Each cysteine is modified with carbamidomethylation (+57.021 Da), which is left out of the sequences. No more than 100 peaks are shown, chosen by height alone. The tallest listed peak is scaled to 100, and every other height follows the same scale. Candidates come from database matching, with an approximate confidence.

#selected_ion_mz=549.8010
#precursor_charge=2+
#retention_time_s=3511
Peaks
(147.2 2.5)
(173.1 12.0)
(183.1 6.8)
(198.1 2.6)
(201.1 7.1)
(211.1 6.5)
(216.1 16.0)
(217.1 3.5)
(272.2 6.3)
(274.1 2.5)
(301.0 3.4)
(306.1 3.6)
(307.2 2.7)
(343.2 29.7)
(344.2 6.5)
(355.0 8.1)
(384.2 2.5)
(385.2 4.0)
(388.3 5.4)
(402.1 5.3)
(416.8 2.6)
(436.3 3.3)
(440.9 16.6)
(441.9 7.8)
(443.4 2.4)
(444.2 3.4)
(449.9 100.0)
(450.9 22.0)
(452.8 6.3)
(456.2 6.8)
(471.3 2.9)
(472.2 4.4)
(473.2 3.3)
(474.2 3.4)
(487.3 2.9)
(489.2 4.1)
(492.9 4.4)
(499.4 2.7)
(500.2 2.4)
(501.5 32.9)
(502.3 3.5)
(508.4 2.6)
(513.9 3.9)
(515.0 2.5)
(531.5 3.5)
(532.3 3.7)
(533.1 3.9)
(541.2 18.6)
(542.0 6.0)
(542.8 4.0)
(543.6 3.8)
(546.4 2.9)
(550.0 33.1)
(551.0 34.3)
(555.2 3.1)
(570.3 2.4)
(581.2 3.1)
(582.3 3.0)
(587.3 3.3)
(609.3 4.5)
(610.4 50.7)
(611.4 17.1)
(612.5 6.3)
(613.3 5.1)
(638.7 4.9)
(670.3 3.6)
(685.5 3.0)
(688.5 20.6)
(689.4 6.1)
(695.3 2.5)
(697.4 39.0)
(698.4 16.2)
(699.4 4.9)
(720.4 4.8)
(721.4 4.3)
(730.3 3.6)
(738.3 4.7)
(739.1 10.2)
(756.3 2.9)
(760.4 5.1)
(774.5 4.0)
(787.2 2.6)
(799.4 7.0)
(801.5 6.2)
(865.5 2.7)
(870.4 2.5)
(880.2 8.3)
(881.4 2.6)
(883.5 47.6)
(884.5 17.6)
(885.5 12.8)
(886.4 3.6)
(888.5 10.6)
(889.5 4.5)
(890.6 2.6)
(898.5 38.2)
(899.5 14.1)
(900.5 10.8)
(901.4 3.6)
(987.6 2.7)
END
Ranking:
#1 TNWSPAVPVK 99%
Modified residues: none
Chemical formula: C51H79N13O14
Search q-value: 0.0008
From protein: Serine/arginine repetitive matrix protein 1 (SRRM1, Q8IYB3)
Residues: 778-787
Species: Homo sapiens
Specificity: one end was not made by the enzyme
Fragment assignments:
147.2 y1+ +K
343.2 y3+ +PV
610.4 y6+ +PAV
697.4 y7+ +S
883.5 y8+ +W
216.1 b2+ +TN
402.1 b3+ +W
489.2 b4+ +S
756.3 b7+ +PAV
865.5 y8-H2O+
198.1 b2-H2O+
384.2 b3-H2O+
385.2 b3-NH3+
471.3 b4-H2O+
472.2 b4-NH3+
611.4 y6+ iso1
698.4 y7+ iso1
884.5 y8+ iso1

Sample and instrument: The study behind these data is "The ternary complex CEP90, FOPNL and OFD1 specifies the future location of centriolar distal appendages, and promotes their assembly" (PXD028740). The sample material stems from Homo sapiens. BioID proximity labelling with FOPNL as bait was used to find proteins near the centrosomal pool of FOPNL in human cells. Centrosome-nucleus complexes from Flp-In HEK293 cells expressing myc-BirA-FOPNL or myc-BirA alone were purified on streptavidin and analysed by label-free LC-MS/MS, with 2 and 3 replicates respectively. Recorded for this sample: strain: HEK293 Flp-In T-REx; material: centrosome-nucleus complexes; extract: streptavidin pull-down (BioID). Enzyme: trypsin. The fragmentation method was CID, and the measurements were made on Orbitrap Fusion. Fragment m/z values are accurate only to about 0.5.